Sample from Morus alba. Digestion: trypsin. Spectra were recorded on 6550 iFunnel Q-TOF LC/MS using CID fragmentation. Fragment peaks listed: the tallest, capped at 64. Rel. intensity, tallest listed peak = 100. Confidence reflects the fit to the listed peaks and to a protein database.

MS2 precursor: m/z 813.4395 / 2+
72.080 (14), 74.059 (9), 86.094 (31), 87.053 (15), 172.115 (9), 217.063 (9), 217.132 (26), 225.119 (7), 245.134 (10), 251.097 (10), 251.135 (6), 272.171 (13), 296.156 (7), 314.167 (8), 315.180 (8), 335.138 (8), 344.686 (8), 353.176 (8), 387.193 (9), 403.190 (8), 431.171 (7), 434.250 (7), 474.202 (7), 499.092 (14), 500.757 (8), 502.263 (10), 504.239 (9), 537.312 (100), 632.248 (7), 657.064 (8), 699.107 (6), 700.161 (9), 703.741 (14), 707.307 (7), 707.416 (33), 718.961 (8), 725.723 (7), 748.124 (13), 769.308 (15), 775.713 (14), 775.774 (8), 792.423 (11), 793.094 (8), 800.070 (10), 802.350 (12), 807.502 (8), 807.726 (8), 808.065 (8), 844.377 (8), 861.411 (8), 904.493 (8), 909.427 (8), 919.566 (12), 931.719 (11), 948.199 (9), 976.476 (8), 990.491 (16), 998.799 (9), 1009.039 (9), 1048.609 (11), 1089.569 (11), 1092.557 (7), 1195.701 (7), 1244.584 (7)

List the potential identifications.
MLGEFELVGIPPAPR [very strong]

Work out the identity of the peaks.
imm V = 72.080, imm L/I = 86.094, b2 = 245.134, y2 = 272.171, y5 = 537.312, b6 = 707.307, y7 = 707.416, y9 = 919.566, b9 = 976.476, y10 = 1048.609, b10 = 1089.569